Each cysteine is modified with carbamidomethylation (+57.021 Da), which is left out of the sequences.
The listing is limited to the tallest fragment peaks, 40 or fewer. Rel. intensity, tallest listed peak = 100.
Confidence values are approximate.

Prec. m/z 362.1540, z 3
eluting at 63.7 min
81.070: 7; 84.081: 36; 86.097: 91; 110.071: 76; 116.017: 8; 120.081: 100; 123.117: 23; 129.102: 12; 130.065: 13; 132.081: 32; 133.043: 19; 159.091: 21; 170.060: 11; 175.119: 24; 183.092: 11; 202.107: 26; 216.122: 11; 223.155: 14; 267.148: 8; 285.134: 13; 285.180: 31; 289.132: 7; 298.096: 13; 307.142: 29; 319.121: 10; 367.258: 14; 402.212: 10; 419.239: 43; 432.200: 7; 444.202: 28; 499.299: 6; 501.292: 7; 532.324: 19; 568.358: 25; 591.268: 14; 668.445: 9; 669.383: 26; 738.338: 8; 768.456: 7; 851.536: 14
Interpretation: CWFFHCK (confidence 99%)
Mods: only the fixed ones
Elemental formula: C51H65N13O10S2
Error: -1.6 ppm
Share of listed intensity explained: 42%
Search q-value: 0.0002
Organism: Schistosoma mansoni
Residues whose order the peaks leave open: C1-W2, C6-K7
Ion assignments:
immonium F	120.08
immonium H	110.07
immonium K-NH3	84.08
y_2	307.14
y_3	444.20
immonium W	159.09
a_1	133.04
y_4	591.27
y_1-H2O	129.10
a_2	319.12
y_5	738.34
int(FFH)	432.20
y_2-H2O	289.13
Further peaks fit a co-eluting peptide: LNSVHIPFR [z=3] - y_1 175.12, y_3 419.24, y_4 532.32, y_5 669.38, y_6 768.46

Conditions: Sample organism: Schistosoma mansoni. Experimental condition: material: male posterior third (back end); time: adult, 45 days after mouse infection; sex: male. Enzymatic digestion was performed using trypsin.